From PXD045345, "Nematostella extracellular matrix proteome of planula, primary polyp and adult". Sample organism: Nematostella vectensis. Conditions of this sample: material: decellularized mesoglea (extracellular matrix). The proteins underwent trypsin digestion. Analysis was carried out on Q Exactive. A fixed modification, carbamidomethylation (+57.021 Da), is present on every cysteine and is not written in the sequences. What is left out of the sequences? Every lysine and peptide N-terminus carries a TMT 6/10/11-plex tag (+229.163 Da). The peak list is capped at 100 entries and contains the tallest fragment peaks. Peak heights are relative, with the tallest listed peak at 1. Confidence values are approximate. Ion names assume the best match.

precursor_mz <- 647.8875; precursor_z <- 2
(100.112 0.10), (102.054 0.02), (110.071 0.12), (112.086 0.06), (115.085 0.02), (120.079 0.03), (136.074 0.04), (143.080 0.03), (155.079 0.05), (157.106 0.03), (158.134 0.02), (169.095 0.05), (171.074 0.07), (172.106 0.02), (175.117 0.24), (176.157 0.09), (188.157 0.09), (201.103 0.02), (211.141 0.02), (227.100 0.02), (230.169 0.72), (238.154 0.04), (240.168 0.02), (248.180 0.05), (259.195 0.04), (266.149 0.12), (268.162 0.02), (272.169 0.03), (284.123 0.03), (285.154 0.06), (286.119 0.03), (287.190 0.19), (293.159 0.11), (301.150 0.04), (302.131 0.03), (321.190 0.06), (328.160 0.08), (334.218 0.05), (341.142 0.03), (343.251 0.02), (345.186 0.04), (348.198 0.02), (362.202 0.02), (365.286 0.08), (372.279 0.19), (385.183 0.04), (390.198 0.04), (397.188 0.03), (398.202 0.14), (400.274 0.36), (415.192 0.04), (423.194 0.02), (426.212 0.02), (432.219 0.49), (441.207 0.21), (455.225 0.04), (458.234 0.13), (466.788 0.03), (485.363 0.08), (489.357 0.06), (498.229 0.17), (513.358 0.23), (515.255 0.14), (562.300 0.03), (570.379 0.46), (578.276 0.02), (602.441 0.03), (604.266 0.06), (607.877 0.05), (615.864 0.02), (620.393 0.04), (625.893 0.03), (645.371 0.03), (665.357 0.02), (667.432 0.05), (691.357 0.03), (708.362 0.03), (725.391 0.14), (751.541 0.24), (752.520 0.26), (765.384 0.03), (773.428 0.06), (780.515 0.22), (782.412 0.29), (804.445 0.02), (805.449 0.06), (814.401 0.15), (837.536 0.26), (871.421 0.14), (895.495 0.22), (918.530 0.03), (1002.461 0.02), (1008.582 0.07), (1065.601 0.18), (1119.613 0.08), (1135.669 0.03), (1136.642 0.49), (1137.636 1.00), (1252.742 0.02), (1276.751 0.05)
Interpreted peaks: 230.169 cleaved tag, 570.379 b4, 400.274 b2, 782.412 y8, 837.536 b7, 752.520 a6, 175.117 y1, 513.358 b3, 780.515 b6, 895.495 y9, 441.207 y4-NH3, 372.279 a2, 287.190 b1, 498.229 y5-NH3, 515.255 y5, 725.391 y7, 458.234 y4, 485.363 a3, 328.160 y3-NH3, 1008.582 y10, 112.086 imm(R-NH3), 667.432 b5, 259.195 a1, 345.186 y3, 157.106 y1-H2O, 284.123 GP[Oxidation]P[Oxidation] internal, 765.384 y8-NH3, 708.362 y7-NH3, 341.142 GP[Oxidation]P[Oxidation]G internal, 268.162 LGP internal
Proposed peptides:
1) GLLGPIGP[Oxidation]P[Oxidation]GR (moderate, 75%)
2) another sequence or form (very weak, 25%)